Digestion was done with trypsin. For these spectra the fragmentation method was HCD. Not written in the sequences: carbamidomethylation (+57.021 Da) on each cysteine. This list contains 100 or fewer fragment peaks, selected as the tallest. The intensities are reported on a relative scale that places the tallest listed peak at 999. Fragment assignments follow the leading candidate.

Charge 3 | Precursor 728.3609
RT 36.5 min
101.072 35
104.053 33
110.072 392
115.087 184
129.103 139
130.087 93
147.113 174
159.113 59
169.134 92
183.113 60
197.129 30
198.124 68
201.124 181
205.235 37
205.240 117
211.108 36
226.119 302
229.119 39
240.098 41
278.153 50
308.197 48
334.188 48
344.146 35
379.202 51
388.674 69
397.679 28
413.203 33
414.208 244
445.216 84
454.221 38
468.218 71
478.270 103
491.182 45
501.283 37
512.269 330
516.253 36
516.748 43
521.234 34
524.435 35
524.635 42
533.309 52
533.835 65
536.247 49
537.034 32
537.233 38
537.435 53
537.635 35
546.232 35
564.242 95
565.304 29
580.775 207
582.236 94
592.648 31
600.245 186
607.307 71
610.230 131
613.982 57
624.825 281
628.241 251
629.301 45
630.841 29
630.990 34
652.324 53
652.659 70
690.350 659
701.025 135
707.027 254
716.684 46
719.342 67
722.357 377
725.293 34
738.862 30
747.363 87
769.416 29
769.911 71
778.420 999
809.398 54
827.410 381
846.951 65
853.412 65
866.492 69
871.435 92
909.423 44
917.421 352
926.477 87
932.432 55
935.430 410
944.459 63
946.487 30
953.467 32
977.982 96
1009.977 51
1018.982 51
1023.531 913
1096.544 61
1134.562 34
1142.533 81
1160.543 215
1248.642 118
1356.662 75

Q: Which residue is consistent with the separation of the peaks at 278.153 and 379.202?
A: gap=101.049; residue=threonine (T); residue mass=101.048

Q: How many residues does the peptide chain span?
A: 19 residues long.

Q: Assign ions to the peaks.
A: 147.113 is y(1), 278.153 is y(2), 379.202 is y(3), 478.270 is y(4), 690.350 is y(6), 827.410 is y(7), 414.208 is y(7)++, 926.477 is y(8), 1023.531 is y(9), 512.269 is y(9)++, 1248.642 is y(11), 624.825 is y(11)++, 778.420 is y(14)++, 846.951 is y(15)++, 613.982 is y(16)+++, 977.982 is y(17)++, 652.324 is y(17)+++, 229.119 is b(2), 344.146 is b(3), 491.182 is b(4), 628.241 is b(5), 725.293 is b(6), 935.430 is b(8), 468.218 is b(8)++, 516.748 is b(9)++, 1160.543 is b(10), 580.775 is b(10)++, 629.301 is b(11)++, 1356.662 is b(12), 747.363 is b(13)++, 853.412 is b(15)++, 953.467 is b(17)++, 1018.982 is b(18)++, 129.103 is y(1)-H2O, 130.087 is y(1)-NH3, 809.398 is y(7)-H2O, 1134.562 is y(10)-NH3, 769.416 is y(14)-H2O++, 769.911 is y(14)-NH3++, 211.108 is b(2)-H2O, 564.242 is b(5)-CH4SO, 610.230 is b(5)-H2O, 871.435 is b(8)-CH4SO, 917.421 is b(8)-H2O, 1096.544 is b(10)-CH4SO, 1142.533 is b(10)-H2O, 944.459 is b(17)-H2O++, 1009.977 is b(18)-H2O++, 201.124 is a(2), 600.245 is a(5), 707.027 is precursor-CH4SO+++, 722.357 is precursor-H2O+++, 169.134 is int PV-CO, 197.129 is int PV, 198.124 is int PQ-CO, 226.119 is int PQ, 308.197 is int PPL, 334.188 is int PVH, 413.203 is int PDVT, 533.309 is int PPLPQ, 101.072 is imm. Q, 104.053 is imm. M, 110.072 is imm. H, 652.659 is y(17)+++ M+1

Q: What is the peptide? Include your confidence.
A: {"EVDM[+15.9949]HPPLPQPVHPDVTMK": "99%"}